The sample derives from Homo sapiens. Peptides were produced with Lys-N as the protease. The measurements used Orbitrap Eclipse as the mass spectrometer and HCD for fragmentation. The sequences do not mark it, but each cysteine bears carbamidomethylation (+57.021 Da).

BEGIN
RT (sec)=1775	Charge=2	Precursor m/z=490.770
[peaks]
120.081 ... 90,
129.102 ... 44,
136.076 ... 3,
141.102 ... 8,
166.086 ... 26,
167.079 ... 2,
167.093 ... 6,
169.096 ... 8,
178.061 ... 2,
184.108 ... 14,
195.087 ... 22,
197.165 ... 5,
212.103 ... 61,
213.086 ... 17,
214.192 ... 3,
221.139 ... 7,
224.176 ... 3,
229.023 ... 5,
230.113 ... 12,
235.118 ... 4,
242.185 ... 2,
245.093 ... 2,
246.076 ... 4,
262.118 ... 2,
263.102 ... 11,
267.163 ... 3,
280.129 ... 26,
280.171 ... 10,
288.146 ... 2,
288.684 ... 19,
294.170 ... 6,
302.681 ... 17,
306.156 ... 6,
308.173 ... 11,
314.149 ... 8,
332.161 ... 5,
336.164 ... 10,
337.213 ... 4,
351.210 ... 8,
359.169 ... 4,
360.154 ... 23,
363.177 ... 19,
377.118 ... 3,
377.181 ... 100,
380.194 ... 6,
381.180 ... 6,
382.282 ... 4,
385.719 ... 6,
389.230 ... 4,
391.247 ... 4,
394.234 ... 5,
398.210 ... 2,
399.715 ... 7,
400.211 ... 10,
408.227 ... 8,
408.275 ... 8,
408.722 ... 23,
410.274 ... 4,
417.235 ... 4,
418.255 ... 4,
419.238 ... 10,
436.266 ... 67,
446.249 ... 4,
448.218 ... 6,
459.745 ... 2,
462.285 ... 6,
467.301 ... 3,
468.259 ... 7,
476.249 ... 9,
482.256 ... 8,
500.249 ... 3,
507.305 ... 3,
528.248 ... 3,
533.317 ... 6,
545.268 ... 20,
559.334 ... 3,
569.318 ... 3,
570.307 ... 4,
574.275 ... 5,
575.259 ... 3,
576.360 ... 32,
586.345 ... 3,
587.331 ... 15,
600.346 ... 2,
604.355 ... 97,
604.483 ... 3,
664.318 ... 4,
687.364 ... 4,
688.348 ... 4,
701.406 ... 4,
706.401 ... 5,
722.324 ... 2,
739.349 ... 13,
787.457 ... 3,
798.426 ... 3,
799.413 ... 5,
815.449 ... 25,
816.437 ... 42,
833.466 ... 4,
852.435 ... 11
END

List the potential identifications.
1. KIGHPAPNF: 99%

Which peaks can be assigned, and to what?
120.081 immonium F, 141.102 internal PA-CO, 166.086 y1, 167.093 internal GH-CO, 169.096 internal PA, 184.108 internal PN-CO, 195.087 internal GH, 212.103 internal PN, 214.192 a2, 224.176 b2-H2O, 235.118 internal HP, 242.185 b2, 262.118 y2-H2O, 263.102 y2-NH3, 267.163 b5 2+, 280.129 y2, 294.170 b6-NH3 2+, 302.681 b6 2+, 306.156 internal HPA, 308.173 internal IGH, 351.210 b7 2+, 359.169 y3-H2O, 360.154 y3-NH3, 363.177 internal GHPA, 377.181 y3, 380.194 internal PAPN, 399.715 b8-NH3 2+, 408.227 b8 2+, 418.255 b4-H2O, 419.238 b4-NH3, 436.266 b4, 448.218 y4, 482.256 parent-NH3 2+, 528.248 y5-NH3, 533.317 b5, 545.268 y5, 576.360 a6, 586.345 b6-H2O, 587.331 b6-NH3, 604.355 b6, 701.406 b7, 722.324 y7-NH3, 739.349 y7, 787.457 a8, 798.426 b8-NH3, 815.449 b8, 852.435 y8

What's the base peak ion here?
m/z 377.181: y3, the last 3 residues (PNF), charge 1+.